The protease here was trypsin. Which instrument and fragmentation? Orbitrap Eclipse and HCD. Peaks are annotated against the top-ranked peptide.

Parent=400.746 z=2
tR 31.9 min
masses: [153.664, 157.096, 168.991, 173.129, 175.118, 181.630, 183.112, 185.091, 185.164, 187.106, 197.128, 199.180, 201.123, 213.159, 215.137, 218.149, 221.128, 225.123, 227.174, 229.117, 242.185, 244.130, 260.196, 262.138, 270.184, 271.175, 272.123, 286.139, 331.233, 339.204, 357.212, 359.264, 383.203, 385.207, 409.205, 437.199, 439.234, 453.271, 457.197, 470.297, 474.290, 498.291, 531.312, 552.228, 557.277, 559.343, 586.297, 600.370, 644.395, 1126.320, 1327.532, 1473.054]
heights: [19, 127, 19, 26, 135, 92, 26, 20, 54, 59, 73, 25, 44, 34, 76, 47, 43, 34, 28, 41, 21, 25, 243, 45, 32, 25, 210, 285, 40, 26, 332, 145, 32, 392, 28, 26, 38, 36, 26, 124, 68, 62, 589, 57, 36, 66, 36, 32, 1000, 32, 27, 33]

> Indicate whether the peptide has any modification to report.
None.

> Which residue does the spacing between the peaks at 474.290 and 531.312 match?
The match is glycine (G): gap 57.022, residue mass 57.021.

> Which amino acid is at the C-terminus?
It is lysine (K).

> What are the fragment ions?
y2 at 260.196 | y3 at 359.264 | y4 at 474.290 | y5 at 531.312 | y6 at 644.395 | b2 at 157.096 | a3 at 242.185 | internal-VL-CO at 185.164 | internal-VL at 213.159 | internal-GDV at 272.123 | internal-LGD at 286.139 | internal-VLGD at 385.207

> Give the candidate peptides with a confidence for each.
GVLGDVIK (confident, 99%)

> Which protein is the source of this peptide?
Homoserine dehydrogenase (HOM6, P31116), residues 347 to 354.